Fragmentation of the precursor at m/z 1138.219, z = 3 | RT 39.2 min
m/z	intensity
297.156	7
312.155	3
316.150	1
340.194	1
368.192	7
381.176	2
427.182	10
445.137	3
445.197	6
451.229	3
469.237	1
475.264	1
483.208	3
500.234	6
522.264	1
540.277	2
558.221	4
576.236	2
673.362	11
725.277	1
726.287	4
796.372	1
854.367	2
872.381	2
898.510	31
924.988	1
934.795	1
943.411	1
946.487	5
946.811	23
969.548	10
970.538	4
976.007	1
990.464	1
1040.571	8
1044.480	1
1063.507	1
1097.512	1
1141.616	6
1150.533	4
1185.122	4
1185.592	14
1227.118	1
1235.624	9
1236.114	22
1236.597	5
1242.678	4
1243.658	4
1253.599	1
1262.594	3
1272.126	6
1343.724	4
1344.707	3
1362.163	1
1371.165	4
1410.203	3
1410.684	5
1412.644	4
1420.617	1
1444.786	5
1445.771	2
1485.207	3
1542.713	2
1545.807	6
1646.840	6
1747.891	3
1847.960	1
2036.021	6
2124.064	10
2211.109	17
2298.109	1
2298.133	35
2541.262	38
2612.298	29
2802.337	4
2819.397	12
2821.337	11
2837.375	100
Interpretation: ESIDMPQAATASSSSTTTTTTTTTAAPKPTTAAGR
Match confidence: 0.99
Other possibilities: none
PTMs: none | Formula: C138H234N40O58S | Theoretical neutral mass: 3411.6311 Da | Explained intensity: 71% | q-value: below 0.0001 | Protein: Uncharacterized protein (SMACR_03593, A0A8S9A2F0) | Organism: Sordaria macrospora
Fragment assignments: 297.156: int PQA, 312.155: b3-H2O, 316.150: int SID, 368.192: int PQAA, 427.182: b4-H2O, 445.197: b4, 469.237: int PQAAT, 475.264: y5, 540.277: int PQAATA, 558.221: b5-H2O, 576.236: b5, 673.362: y7, 854.367: b8-H2O, 872.381: b8, 898.510: y9, 924.988: y19 2+, 943.411: b9, 969.548: y10, 1040.571: y11, 1044.480: b10, 1097.512: b11-H2O, 1141.616: y12, 1227.118: y26-NH3 2+, 1235.624: y26 2+, 1242.678: y13, 1343.724: y14, 1362.163: y29-NH3 2+, 1410.203: y30-H2O 2+, 1410.684: b29-NH3 2+, 1444.786: y15, 1545.807: y16, 1646.840: y17, 1747.891: y18, 2124.064: y22, 2211.109: y23, 2298.133: y24, 2541.262: y27, 2612.298: y28, 2819.397: y30-H2O, 2837.375: b29

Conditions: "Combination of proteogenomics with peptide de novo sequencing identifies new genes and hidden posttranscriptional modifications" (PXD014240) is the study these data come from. The sample was sourced from Sordaria macrospora. Conditions of this sample: strain: R19027 (wild type); genotype: wild type; genome: PRJNA391581; material: mycelium; time: 7 days; medium: BMM liquid medium; method: trypsin digestion, pH 8. The peptides come from proteins digested with trypsin.